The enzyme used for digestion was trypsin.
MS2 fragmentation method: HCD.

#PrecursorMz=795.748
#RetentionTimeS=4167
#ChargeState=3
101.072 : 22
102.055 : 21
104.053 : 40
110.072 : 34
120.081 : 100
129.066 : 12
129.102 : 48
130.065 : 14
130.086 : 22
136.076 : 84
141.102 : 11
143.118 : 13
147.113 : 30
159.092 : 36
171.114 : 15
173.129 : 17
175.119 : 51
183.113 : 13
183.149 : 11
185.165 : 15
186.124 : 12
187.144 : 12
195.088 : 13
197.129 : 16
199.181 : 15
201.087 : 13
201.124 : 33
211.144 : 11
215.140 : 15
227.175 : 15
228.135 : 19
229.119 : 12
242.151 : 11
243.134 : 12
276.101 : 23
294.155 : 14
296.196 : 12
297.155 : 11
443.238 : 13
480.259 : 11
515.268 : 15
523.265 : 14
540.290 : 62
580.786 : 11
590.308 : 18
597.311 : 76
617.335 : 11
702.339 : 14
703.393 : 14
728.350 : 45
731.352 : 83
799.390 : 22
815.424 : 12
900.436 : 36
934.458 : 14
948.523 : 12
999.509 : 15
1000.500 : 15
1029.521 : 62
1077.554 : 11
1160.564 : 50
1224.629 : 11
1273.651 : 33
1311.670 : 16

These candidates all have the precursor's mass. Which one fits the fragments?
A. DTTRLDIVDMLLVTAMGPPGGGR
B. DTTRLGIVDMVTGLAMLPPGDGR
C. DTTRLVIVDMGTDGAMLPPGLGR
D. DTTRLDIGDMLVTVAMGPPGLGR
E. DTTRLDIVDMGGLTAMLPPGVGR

The answer is A. For the b and y ions, the match counts are 16 for A, 2 for B, 2 for C, 4 for D and 9 for E.

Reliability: near certain, 99%
Identified fragments:
y1+	175.119
y5+	443.238
y6+	540.290
y7+	597.311
y8+	728.350
y9+	799.390
y10+	900.436
y11+	999.509
b6+	702.339
b7+	815.424
b9+	1029.521
b9++	515.268
b10+	1160.564
b10++	580.786
b11+	1273.651
b21++	1077.554
y6-NH3+	523.265
imm M	104.053